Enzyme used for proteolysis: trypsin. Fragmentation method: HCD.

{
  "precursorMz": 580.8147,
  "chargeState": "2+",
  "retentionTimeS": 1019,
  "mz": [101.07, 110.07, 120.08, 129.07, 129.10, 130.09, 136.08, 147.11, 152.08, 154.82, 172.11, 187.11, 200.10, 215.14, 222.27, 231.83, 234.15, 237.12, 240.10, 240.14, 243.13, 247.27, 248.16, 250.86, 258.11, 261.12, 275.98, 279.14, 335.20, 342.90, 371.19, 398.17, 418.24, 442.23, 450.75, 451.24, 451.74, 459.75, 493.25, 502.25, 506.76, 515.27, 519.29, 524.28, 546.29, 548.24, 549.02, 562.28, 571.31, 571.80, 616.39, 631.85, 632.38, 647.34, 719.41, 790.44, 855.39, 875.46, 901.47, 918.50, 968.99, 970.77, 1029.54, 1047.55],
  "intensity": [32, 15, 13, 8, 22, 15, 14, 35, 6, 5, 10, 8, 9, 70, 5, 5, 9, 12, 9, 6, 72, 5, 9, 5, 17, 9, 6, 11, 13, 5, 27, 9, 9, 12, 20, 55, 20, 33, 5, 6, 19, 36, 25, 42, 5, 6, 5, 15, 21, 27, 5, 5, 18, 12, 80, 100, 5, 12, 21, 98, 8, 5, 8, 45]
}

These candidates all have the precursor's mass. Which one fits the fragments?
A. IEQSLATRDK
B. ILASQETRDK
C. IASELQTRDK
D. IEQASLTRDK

It is D, IEQASLTRDK.

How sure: secure
Peak identities: 101.07 (immonium Q) | 129.10 (y1-H2O) | 130.09 (y1-NH3) | 147.11 (y1) | 172.11 (int. QA-CO) | 200.10 (int. QA) | 215.14 (a2) | 240.10 (int. EQ-H2O) | 243.13 (b2) | 258.11 (int. EQ) | 371.19 (b3) | 418.24 (y3) | 442.23 (b4) | 450.75 (y8-H2O++) | 451.24 (y8-NH3++) | 459.75 (y8++) | 515.27 (y9-H2O++) | 519.29 (y4) | 524.28 (y9++) | 632.38 (y5) | 719.41 (y6) | 790.44 (y7) | 901.47 (y8-NH3) | 918.50 (y8) | 1029.54 (y9-H2O) | 1047.55 (y9)